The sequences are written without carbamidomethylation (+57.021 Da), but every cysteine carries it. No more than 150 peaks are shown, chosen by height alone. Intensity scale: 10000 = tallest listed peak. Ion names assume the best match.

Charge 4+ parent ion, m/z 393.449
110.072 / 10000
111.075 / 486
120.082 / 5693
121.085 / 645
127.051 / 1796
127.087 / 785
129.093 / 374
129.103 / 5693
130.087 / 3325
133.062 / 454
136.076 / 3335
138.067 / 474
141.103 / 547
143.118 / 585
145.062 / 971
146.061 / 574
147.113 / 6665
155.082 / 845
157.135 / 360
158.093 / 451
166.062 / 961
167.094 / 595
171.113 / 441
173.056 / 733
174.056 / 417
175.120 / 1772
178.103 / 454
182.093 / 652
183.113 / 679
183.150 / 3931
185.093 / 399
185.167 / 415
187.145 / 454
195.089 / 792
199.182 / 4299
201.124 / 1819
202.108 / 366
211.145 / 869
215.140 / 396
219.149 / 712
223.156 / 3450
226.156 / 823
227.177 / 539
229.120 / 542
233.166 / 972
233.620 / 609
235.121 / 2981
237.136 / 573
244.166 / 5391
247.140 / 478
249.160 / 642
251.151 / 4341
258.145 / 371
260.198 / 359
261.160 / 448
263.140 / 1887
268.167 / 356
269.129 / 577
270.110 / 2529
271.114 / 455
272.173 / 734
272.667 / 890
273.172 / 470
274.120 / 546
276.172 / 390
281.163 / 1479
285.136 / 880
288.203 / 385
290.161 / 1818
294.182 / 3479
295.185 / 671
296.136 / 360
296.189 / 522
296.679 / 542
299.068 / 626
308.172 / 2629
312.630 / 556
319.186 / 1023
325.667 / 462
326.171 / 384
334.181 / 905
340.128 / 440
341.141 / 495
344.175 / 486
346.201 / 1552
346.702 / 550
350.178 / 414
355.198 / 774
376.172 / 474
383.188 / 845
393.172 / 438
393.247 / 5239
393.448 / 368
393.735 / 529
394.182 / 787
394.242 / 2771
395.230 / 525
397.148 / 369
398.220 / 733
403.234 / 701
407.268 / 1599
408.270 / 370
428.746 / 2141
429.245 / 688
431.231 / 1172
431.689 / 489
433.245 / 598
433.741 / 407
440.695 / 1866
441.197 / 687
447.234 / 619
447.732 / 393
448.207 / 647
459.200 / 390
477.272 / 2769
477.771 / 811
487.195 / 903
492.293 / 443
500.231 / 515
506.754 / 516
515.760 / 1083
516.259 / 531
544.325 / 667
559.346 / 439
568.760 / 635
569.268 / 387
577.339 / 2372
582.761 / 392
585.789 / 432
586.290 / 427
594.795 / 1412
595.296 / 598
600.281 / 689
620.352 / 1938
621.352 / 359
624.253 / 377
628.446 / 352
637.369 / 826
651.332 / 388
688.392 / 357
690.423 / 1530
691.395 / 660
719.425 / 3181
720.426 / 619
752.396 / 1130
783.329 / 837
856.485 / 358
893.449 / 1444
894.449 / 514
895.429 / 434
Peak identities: 147.11 (y1 +K), 294.18 (y2 +F), 407.27 (y3 +L), 544.33 (y4 +H), 272.67 (y4^2), 691.40 (y5 +F), 346.20 (y5^2), 893.45 (y7 +SD), 447.23 (y7^2), 515.76 (y8^2 +H), 344.18 (y8^3), 594.80 (y10^2 +TG), 651.33 (y11^2 +L), 326.17 (y11^4), 155.08 (b2 +PG), 270.11 (b3 +D), 440.70 (b9^2), 582.76 (b11^2 +FH), 129.10 (y1-H2O), 130.09 (y1-NH3), 276.17 (y2-H2O), 506.75 (y8-H2O^2), 585.79 (y10-H2O^2), 431.69 (b9-H2O^2), 127.09 (a2), 393.45 (precursor^4), 296.14 (internal-TGH), 340.13 (internal-HSD), 397.15 (internal-GHSD), 398.22 (internal-FHL), 487.20 (internal-HSDF), 110.07 (immonium H), 120.08 (immonium F), 111.08 (immonium H isotope), 121.09 (immonium F isotope), 271.11 (b3 isotope), 273.17 (y4^2 isotope), 295.19 (y2 isotope), 346.70 (y5^2 isotope), 408.27 (y3 isotope), 441.20 (b9^2 isotope), 447.73 (y7^2 isotope), 516.26 (y8^2 isotope), 586.29 (y10-H2O^2 isotope), 595.30 (y10^2 isotope), 894.45 (y7 isotope)
Top hit: PGDLTGHSDFHLFK
ID confidence: 0.99
Molecular formula: C72H103N19O21 | Bond coverage: 10 of 13 | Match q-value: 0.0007 | Species: Homo sapiens

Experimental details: In terms of species, the sample is from Homo sapiens. Peptides were generated by digestion with trypsin. Acquisition details: instrument Q Exactive, fragmentation HCD.